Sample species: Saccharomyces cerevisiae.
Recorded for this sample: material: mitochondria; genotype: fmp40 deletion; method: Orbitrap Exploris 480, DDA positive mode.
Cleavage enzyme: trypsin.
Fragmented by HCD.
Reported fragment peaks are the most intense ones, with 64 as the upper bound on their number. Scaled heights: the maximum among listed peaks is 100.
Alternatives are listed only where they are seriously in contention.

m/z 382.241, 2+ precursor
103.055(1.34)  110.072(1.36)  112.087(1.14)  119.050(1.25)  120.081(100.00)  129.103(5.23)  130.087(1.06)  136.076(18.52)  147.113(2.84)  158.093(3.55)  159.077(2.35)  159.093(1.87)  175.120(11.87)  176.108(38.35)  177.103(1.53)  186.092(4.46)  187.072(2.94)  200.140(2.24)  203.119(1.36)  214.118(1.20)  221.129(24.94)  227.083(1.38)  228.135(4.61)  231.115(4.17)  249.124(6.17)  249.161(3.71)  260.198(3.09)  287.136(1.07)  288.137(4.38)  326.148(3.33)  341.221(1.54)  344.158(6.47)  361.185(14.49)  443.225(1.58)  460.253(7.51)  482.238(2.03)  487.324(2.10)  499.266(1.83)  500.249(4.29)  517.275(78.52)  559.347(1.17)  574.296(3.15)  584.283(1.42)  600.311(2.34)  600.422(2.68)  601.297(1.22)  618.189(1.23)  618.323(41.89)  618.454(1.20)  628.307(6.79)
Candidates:
- GIGYLIK | 35%
- GIGYIIK | 35%
Leucine and isoleucine cannot be told apart here.
Precursor neutral mass: 762.467 Da
Explained peaks under the best match: y1-H2O at 129.103; y1-NH3 at 130.087; imm. Y at 136.076; y1 at 147.113; a3 at 200.140; b3 at 228.135; y2 at 260.198